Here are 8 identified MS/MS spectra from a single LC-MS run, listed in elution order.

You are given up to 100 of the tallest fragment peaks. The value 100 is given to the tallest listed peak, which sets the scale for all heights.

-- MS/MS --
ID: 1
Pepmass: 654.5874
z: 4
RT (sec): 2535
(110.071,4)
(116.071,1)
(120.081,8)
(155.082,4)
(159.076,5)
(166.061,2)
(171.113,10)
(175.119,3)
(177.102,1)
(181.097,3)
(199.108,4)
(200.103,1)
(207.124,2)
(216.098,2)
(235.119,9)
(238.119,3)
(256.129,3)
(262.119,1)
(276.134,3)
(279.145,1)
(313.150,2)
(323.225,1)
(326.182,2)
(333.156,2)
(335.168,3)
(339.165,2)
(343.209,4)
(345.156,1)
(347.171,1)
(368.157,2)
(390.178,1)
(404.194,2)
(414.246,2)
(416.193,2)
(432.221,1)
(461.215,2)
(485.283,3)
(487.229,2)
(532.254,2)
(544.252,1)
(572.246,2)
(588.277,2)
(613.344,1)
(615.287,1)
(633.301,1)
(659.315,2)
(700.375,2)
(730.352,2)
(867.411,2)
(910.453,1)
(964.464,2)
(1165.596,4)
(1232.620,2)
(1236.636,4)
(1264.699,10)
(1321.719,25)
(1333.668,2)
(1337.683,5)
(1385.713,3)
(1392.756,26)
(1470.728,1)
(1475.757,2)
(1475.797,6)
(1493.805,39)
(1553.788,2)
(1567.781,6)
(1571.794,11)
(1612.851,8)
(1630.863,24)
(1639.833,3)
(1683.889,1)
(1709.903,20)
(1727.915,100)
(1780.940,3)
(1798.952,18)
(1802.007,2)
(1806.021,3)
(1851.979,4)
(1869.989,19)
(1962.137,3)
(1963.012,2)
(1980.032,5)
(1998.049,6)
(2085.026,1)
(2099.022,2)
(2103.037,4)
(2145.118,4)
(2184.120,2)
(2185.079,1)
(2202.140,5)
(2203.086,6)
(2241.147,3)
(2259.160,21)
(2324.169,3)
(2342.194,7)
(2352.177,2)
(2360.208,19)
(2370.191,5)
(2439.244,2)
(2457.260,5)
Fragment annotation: y1 +R (175.119), y3 +PA (343.209), y4 +A (414.246), y5 +A (485.283), y6 +Q (613.344), y7 +S (700.375), y8^2 +Y (432.221), b22 (2370.191), y3-NH3 (326.182), b20-NH3 (2185.079), b22-H2O (2352.177), a22 (2342.194), imm H (110.071), imm F (120.081)
Candidates, best first:
1) (tmtpro)-TGPTGGFQAAPHTAGPYSQAAPAR - probable
Chemical formula: C109[13C]7H176N32[15N]2O35
Mass error: -0.3 ppm
Order not fixed by the main ion series: T1-P16

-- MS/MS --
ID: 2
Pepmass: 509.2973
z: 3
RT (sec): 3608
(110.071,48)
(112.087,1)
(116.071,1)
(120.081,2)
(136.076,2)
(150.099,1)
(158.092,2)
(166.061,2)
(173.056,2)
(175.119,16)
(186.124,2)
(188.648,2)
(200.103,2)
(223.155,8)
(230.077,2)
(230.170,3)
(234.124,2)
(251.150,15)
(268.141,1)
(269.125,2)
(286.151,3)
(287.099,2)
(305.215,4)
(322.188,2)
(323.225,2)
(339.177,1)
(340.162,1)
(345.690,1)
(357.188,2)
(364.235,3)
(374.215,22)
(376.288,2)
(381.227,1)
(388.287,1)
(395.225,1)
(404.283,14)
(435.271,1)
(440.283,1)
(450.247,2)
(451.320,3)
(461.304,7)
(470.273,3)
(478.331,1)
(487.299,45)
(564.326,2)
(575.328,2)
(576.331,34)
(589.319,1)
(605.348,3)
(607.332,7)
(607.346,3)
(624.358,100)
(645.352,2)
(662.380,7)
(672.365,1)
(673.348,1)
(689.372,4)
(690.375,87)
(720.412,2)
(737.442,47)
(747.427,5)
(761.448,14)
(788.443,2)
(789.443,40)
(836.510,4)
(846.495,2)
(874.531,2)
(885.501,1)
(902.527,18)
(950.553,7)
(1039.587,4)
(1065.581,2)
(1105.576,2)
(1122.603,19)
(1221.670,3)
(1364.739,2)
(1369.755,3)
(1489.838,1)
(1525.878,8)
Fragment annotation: y1 +R (175.119), y3 +AQ (374.215), y4 +L (487.299), y5 +H (624.358), y6 +L (737.442), y7 +V (836.510), y8 +N (950.553), y9 +D (1065.581), y10 +G (1122.603), b1 +(tmtpro)-V (404.283), b2 +G (461.304), b3 +D (576.331), b4 +N (690.375), b5 +V (789.443), b6 +L (902.527), b7 +H (1039.587), y1-NH3 (158.092), y2-NH3 (286.151), y3-NH3 (357.188), y4-NH3 (470.273), y5-NH3 (607.332), y6-NH3 (720.412), y10-NH3 (1105.576), b4-H2O (672.365), b4-NH3 (673.348), b6-NH3 (885.501), a1 (376.288), a4 (662.380), a5 (761.448), a6 (874.531), precursor (1525.878), int. GD (173.056), int. AQ (200.103), int. LH-CO (223.155), int. DN (230.077), int. LH (251.150), int. GDN (287.099), int. HLA (322.188), int. LHL (364.235), int. LHLA (435.271), int. HLAQ (450.247), imm H (110.071), imm R-NH3 (112.087), whole tag (305.215)
Candidates, best first:
1) (tmtpro)-VGDNVLHLAQR - confident
Chemical formula: C60[13C]7H113N19[15N]2O19
Mass error: +0.2 ppm
Order not fixed by the main ion series: A9-Q10

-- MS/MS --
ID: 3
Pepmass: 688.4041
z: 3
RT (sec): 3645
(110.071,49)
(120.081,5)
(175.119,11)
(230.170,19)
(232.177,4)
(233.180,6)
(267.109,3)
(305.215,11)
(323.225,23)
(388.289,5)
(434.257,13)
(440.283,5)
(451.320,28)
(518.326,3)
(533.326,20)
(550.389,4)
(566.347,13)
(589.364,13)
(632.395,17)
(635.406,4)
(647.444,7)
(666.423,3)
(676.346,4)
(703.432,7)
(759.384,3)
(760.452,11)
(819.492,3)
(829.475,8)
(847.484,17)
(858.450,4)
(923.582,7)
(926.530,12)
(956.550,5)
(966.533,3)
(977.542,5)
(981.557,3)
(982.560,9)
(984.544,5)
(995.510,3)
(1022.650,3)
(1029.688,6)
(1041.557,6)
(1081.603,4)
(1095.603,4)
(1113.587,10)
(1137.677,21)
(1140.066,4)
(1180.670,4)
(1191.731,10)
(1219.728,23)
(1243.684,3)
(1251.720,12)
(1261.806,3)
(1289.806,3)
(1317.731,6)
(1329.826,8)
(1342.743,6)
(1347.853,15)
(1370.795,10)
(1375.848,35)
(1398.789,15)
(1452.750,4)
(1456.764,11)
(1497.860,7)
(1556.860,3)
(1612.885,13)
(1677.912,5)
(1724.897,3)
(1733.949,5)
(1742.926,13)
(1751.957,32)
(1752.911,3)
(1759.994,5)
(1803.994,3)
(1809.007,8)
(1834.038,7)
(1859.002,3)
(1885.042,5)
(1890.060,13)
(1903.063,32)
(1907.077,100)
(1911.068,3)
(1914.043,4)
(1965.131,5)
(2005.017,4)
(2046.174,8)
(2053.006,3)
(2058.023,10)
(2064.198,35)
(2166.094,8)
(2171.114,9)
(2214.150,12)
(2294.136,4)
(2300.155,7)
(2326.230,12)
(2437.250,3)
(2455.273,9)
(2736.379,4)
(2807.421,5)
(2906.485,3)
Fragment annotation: y1 +K(tmtpro) (451.320), y2 +D (566.347), y5 +NFV (926.530), y6 +D (1041.557), b3 +(tmtpro)-GK(tmtpro)E (923.582), b4 +V (1022.650), b5 +D (1137.677), b6 +N (1251.720), b7 +F (1398.789), b8 +V (1497.860), b9 +D (1612.885), a7 (1370.795), imm F (120.081), whole tag (305.215)
Candidates, best first:
1) (tmtpro)-GK(tmtpro)EVDNFVDK(tmtpro) - probable
Chemical formula: C74[13C]21H154N16[15N]6O27
Mass error: +1.2 ppm
Order not fixed by the main ion series: G1-E3

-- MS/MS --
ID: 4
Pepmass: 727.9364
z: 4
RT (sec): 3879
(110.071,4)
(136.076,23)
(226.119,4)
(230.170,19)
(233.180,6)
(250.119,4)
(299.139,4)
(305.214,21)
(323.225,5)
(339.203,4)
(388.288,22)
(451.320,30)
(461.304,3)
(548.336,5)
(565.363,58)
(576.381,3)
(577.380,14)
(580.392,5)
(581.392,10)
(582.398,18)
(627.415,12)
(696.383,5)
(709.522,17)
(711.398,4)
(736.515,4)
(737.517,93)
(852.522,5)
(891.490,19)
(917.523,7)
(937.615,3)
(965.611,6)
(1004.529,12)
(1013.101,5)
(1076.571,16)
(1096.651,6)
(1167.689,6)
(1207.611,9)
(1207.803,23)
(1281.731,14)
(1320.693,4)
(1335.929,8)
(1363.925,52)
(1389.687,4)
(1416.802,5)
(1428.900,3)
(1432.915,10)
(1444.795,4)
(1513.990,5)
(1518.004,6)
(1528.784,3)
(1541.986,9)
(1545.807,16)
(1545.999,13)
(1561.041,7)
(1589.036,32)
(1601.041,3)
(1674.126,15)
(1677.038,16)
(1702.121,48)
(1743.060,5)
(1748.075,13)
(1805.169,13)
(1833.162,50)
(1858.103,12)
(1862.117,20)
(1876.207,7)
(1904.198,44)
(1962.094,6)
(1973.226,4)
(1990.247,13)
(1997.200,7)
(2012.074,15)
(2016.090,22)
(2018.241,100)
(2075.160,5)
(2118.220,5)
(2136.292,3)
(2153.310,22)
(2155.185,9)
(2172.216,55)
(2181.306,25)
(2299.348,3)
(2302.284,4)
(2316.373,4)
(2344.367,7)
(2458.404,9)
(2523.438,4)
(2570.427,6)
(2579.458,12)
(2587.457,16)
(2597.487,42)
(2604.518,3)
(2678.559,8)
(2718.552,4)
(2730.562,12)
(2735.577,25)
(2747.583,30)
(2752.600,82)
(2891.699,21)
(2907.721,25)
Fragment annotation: y1 +K(tmtpro) (451.320), y2 +N (565.363), y4 +YY (891.490), y6 +AN (1076.571), y7 +M (1207.611), y8 +L (1320.693), y10 +PQ (1545.807), y12 +PK(tmtpro) (2075.160), y13 +P (2172.216), b1 +(tmtpro)-K(tmtpro) (737.517), b4 +PPK(tmtpro) (1363.925), b6 +PQ (1589.036), b7 +L (1702.121), b8 +M (1833.162), b9 +A (1904.198), b10 +N (2018.241), b11 +Y (2181.306), b12 +Y (2344.367), b13 +N (2458.404), y2-NH3 (548.336), y3-NH3 (711.398), y10-NH3 (1528.784), y13-NH3 (2155.185), a1 (709.522), a4 (1335.929), a6 (1561.041), a7 (1674.126), a8 (1805.169), a9 (1876.207), a10 (1990.247), a11 (2153.310), a12 (2316.373), int. PQ (226.119), int. PQL (339.203), int. PPK(tmtpro) (627.415), int. PPK(tmtpro)PQ (852.522), int. PPK(tmtpro)PQL (965.611), imm Y (136.076), whole tag (305.214)
Candidates, best first:
1) (tmtpro)-K(tmtpro)PPK(tmtpro)PQLMANYYNK(tmtpro) - confident
Chemical formula: C110[13C]28H222N24[15N]8O32S
Mass error: +0.5 ppm
Order not fixed by the main ion series: P3-K4, P5-Q6

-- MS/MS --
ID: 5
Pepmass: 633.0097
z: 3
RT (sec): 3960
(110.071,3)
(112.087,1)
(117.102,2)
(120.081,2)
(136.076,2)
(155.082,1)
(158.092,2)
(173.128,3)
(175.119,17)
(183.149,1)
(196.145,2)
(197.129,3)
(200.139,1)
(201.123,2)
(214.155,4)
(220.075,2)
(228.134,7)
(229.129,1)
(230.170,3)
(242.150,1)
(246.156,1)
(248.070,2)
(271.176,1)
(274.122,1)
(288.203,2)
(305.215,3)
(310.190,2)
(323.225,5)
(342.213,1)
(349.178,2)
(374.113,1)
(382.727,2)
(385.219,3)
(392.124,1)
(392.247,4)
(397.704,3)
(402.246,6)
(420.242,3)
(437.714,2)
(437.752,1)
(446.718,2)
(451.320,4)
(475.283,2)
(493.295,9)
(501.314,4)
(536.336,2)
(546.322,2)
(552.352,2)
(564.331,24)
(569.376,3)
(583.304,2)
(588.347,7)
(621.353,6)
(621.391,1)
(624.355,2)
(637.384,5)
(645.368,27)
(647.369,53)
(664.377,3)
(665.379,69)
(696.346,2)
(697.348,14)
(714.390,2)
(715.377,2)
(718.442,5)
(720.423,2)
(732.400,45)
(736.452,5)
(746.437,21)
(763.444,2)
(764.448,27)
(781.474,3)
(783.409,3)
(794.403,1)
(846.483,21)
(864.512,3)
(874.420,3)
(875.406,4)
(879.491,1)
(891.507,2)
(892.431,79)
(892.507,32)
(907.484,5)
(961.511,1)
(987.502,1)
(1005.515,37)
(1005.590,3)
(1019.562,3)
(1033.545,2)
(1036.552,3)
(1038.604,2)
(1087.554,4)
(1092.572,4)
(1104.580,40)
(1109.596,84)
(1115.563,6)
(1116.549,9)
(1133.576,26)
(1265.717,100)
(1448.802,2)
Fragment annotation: y1 +R (175.119), y2 +L (288.203), y3 +N (402.246), y4 +V (501.314), y5 +S (588.347), y6 +G (645.368), y7 +S (732.400), y8 +C(cam) (892.431), y8^2 (446.718), y9 +I (1005.515), y10 +Q (1133.576), b1 +(tmtpro)-S (392.247), b2 +T (493.295), b3 +A (564.331), b4 +T (665.379), b5 +V (764.448), b6 +Q (892.507), b7 +I (1005.590), y1-NH3 (158.092), y2-NH3 (271.176), y3-NH3 (385.219), y7-H2O (714.390), y7-NH3 (715.377), y8-H2O (874.420), y8-NH3 (875.406), y8-H2O^2 (437.714), y9-H2O (987.502), y10-H2O (1115.563), y10-NH3 (1116.549), b2-H2O (475.283), b3-H2O (546.322), b4-H2O (647.369), b5-H2O (746.437), a3 (536.336), a4 (637.384), a5 (736.452), a6 (864.512), int. TV-CO (173.128), int. VQ-CO (200.139), int. TV (201.123), int. QI-CO (214.155), int. C(cam)S-CO (220.075), int. VQ (228.134), int. QI (242.150), int. C(cam)S (248.070), int. IC(cam) (274.122), int. C(cam)SGS (392.124), imm R-NH3 (112.087), whole tag (305.215)
Candidates, best first:
1) (tmtpro)-STATVQIC(cam)SGSVNLR - confident
Chemical formula: C72[13C]7H138N22[15N]2O27S
Mass error: +0.7 ppm
Order not fixed by the main ion series: none
Looks chimeric with: (tmtpro)-DYNPLLAR/2 at m/z 633.36, with y2 (246.156), y5 (569.376), b2 (583.304), b3 (697.348), b4 (794.403), y7 (846.483), b5 (907.484)

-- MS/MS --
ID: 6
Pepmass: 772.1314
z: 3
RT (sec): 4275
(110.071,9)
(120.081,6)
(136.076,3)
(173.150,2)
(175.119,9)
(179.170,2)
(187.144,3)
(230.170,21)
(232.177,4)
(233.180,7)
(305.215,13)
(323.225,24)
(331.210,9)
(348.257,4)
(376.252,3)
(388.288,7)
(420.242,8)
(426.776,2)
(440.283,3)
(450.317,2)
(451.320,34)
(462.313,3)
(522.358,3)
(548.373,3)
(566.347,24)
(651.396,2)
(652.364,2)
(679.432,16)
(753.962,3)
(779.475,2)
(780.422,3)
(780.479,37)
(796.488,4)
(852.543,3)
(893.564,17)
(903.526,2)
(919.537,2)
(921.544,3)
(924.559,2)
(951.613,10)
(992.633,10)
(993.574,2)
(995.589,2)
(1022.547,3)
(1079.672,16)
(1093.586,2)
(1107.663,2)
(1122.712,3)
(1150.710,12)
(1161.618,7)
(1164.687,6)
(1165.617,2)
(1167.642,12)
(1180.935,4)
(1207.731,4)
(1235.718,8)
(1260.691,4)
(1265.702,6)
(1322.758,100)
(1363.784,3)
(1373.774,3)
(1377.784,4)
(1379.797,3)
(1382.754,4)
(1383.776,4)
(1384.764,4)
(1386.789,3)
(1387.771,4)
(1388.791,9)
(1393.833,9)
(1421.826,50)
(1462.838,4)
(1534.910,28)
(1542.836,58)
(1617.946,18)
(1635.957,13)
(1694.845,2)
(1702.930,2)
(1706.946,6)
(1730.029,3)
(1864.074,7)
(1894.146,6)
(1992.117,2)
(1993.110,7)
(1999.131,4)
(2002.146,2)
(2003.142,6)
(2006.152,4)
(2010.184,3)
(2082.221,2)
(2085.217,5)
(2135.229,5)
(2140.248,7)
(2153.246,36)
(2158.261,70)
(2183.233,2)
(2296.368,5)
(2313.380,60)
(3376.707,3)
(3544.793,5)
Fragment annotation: y1 +K(tmtpro) (451.320), y2 +D (566.347), y3 +I (679.432), y4 +T (780.479), y5 +I (893.564), y6 +V (992.633), y7 +D (1107.663), y8 +G (1164.687), y9 +A (1235.718), y10 +Q (1363.784), y11 +V (1462.838), b1 +(tmtpro)-D (420.242), b2 +K(tmtpro) (852.543), b2^2 (426.776), b3 +V (951.613), b4 +Q (1079.672), b5 +A (1150.710), b6 +G (1207.731), b7 +D (1322.758), b8 +V (1421.826), b9 +I (1534.910), b10 +T (1635.957), b12 +ID (1864.074), b10-H2O (1617.946), a5 (1122.712), a8 (1393.833), whole tag (305.215)
Candidates, best first:
1) (tmtpro)-DK(tmtpro)VQAGDVITIDK(tmtpro) - confident
Chemical formula: C84[13C]21H179N19[15N]6O31
Mass error: -0.1 ppm
Order not fixed by the main ion series: none

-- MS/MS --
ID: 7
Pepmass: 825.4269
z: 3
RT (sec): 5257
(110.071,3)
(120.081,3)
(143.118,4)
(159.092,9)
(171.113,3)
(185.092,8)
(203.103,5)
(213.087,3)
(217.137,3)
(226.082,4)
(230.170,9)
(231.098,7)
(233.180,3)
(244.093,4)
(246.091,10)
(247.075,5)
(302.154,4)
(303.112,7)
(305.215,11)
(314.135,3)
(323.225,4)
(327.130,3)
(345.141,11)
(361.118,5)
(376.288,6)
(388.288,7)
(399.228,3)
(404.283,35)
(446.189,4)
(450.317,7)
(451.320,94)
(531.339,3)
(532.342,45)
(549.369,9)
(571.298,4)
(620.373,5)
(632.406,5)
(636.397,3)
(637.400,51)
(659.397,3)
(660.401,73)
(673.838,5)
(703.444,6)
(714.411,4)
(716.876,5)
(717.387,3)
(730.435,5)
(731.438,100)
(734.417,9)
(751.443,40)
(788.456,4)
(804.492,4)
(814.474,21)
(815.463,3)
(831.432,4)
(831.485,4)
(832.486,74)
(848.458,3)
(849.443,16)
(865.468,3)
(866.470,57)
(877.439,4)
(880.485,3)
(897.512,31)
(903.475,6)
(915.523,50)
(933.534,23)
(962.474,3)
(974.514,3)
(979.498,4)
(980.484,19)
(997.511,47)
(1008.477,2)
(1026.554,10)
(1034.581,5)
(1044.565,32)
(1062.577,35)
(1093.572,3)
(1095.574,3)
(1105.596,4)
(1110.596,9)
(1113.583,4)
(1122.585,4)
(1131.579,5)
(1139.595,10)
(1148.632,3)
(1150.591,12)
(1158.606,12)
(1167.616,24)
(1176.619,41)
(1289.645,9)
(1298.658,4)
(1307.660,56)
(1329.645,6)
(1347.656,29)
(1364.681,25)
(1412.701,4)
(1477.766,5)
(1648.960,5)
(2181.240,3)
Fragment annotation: y1 +K(tmtpro) (451.320), y2 +W (637.400), y3 +N (751.443), y4 +D (866.470), y5 +M (997.511), y6 +L (1110.596), y7 +G (1167.616), y8 +M (1298.658), y9 +N (1412.701), b1 +(tmtpro)-V (404.283), b2 +Q (532.342), b3 +Q (660.401), b4 +A (731.438), b5 +T (832.486), b6 +T (933.534), b7 +E (1062.577), b8 +N (1176.619), b9 +M (1307.660), b10 +G (1364.681), b11 +L (1477.766), y2-NH3 (620.373), y3-NH3 (734.417), y4-H2O (848.458), y4-NH3 (849.443), y5-H2O (979.498), y5-NH3 (980.484), y6-NH3 (1093.572), y7-NH3 (1150.591), b4-NH3 (714.411), b5-H2O (814.474), b5-NH3 (815.463), b6-H2O (915.523), b7-H2O (1044.565), b8-H2O (1158.606), b9-H2O (1289.645), b10-NH3 (1347.656), a1 (376.288), a3 (632.406), a4 (703.444), a5 (804.492), a7 (1034.581), int. GL-CO (143.118), int. GL (171.113), int. TT-H2O (185.092), int. TT (203.103), int. TE-H2O (213.087), int. EN-H2O (226.082), int. TE (231.098), int. EN (244.093), int. NM (246.091), int. MD (247.075), int. MGL (302.154), int. NMG (303.112), int. TEN-H2O (327.130), int. TEN (345.141), int. MDN (361.118), int. TTEN (446.189), imm W (159.092), whole tag (305.215)
Candidates, best first:
1) (tmtpro)-VQQATTENMGLMDNWK(tmtpro) - confident
Chemical formula: C94[13C]14H174N24[15N]4O33S2
Mass error: -0.1 ppm
Order not fixed by the main ion series: none

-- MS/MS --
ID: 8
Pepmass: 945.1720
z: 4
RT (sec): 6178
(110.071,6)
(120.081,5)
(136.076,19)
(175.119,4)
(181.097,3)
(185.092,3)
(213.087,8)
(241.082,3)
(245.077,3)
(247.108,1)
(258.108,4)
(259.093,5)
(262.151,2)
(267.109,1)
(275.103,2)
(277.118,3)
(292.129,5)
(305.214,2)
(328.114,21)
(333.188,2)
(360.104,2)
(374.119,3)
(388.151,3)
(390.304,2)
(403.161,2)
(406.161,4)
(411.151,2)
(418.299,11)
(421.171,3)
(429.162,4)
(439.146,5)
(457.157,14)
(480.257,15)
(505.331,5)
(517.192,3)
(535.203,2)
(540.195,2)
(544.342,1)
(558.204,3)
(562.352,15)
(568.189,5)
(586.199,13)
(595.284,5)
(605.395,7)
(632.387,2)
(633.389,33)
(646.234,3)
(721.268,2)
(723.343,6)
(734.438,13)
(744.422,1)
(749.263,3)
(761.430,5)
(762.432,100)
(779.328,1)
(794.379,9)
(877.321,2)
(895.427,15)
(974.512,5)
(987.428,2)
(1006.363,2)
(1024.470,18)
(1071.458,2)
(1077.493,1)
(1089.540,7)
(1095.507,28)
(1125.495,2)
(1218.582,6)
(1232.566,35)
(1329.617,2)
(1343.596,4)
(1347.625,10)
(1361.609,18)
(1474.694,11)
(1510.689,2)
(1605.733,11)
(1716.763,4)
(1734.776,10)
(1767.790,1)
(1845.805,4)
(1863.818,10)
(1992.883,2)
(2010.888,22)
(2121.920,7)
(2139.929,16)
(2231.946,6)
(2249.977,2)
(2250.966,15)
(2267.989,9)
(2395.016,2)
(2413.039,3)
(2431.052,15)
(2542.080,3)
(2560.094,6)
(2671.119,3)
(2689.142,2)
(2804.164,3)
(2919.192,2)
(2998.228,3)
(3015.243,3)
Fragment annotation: y1 +R (175.119), y2 +S (262.151), y3 +A (333.188), y4 +F (480.257), y5 +D (595.284), y6 +Q (723.343), y7 +A (794.379), y8 +T (895.427), y9 +E (1024.470), y10 +A (1095.507), y11 +H (1232.566), y12 +E (1361.609), y13 +L (1474.694), y14 +M (1605.733), y15 +E (1734.776), y16 +E (1863.818), y17 +F (2010.888), y18 +E (2139.929), y19 +Q (2267.989), y20 +Y (2431.052), y21 +E (2560.094), y22 +E (2689.142), y23 +D (2804.164), y24 +D (2919.192), b1 +(tmtpro)-L (418.299), b2 +S (505.331), b3 +G (562.352), b4 +A (633.389), b5 +E (762.432), b7 +PD (974.512), b8 +D (1089.540), b9 +E (1218.582), b10 +E (1347.625), b11 +Y (1510.689), b13 +QE (1767.790), y10-H2O (1077.493), y12-H2O (1343.596), y15-H2O (1716.763), y16-H2O (1845.805), y17-H2O (1992.883), y18-H2O (2121.920), y19-H2O (2249.977), y19-NH3 (2250.966), y19-H2O^2 (1125.495), y20-H2O (2413.039), y21-H2O (2542.080), y22-H2O (2671.119), y25-H2O (2998.228), b3-H2O (544.342), b5-H2O (744.422), b10-H2O (1329.617), a1 (390.304), a4 (605.395), a5 (734.438), int. PD-CO (185.092), int. PD (213.087), int. EE-H2O (241.082), int. DE (245.077), int. QE (258.108), int. EE (259.093), int. EH (267.109), int. EF (277.118), int. YQ (292.129), int. PDD (328.114), int. DDE (360.104), int. DEE (374.119), int. EFE-H2O (388.151), int. EYQ-H2O (403.161), int. EFE (406.161), int. EYQ (421.171), int. EPDD (457.157), int. EFEE (535.203), int. PDDEE (586.199), int. PDDEEY (749.263), imm H (110.071), imm F (120.081), imm Y (136.076), whole tag (305.214)
Candidates, best first:
1) (tmtpro)-LSGAEPDDEEYQEFEEMLEHAETAQDFASR - confident
Chemical formula: C155[13C]7H238N38[15N]2O62S
Mass error: -0.2 ppm
Order not fixed by the main ion series: none

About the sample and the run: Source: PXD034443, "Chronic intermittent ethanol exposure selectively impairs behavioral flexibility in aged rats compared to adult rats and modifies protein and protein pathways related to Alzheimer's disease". The material is from Rattus norvegicus. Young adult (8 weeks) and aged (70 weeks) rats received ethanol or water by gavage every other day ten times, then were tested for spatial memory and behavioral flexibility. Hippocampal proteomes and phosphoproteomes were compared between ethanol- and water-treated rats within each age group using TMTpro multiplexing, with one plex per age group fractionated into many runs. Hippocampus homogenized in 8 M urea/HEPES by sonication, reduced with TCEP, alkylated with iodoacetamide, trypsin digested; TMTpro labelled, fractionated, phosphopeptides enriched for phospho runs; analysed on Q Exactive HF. Sample details: material: hippocampus; time: young adult (8 weeks old at start); tmt mix: ethanol gavage and water gavage rats; fraction: 3. Proteins were subjected to digestion with trypsin. Measurements were performed with Q Exactive HF as the instrument.